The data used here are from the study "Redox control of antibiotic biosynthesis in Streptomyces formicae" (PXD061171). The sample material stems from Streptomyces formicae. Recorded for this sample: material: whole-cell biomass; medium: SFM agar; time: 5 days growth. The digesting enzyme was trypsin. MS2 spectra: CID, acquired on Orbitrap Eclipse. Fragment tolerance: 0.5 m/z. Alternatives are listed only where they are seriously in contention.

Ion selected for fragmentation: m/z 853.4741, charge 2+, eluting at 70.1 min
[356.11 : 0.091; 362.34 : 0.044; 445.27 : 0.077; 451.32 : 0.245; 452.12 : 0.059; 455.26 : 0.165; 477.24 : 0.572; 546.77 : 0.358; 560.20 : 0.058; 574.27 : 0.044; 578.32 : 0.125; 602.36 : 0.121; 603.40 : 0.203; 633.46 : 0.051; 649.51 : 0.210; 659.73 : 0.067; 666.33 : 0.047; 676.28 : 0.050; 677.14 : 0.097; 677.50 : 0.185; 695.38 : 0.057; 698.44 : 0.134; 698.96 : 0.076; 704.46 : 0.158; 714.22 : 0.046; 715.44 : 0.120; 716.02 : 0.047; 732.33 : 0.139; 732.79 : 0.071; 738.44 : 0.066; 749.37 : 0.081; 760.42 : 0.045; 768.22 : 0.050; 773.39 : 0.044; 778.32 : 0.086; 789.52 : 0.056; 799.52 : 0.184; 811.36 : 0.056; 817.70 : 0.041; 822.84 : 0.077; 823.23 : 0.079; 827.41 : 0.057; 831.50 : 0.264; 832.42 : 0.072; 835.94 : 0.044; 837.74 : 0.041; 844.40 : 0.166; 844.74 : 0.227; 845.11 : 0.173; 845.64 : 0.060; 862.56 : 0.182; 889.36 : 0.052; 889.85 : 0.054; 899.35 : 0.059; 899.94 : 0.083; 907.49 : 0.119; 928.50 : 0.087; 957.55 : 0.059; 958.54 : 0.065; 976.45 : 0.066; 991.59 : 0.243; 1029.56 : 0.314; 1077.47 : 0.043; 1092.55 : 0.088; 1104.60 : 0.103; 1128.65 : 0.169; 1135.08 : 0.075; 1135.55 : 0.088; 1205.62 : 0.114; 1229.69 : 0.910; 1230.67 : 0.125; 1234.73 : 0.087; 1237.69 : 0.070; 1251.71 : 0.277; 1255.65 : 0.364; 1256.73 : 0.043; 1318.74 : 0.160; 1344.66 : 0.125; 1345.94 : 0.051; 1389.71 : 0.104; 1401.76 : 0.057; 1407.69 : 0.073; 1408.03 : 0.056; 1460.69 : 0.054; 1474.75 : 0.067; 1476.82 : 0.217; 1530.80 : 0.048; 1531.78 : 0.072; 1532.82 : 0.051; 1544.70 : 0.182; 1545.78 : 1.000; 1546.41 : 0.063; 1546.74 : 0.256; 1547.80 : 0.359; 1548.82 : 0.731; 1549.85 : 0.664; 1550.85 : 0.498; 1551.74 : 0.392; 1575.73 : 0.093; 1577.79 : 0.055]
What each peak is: b1 at 362.34, b2 at 477.24, b3 at 578.32, b4 at 677.50, b5-H2O at 760.42, b5 at 778.32, y8 at 799.52, parent-H2O++ at 844.74, b6 at 907.49, y9 at 928.50, y10 at 1029.56, b8 at 1092.55, y11 at 1128.65, b9 at 1205.62, y12 at 1229.69, y12 M+1 at 1230.67, b10 at 1318.74, y13 at 1344.66, b11 at 1389.71, b12 at 1460.69, b13 at 1531.78, b13 M+1 at 1532.82
Shortlist:
  (+304.21)-GDTVTENALLAAAR - 99%
Modified residues: a TMTpro tag on the N-terminus | Chemical formula: C66[13C]7H125N19[15N]2O25 | Matched intensity: 26% | Cleavages seen: 12 of 13 | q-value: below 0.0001 | Neutral mass: 1704.934 Da | Residues the ladder does not order: N7-A8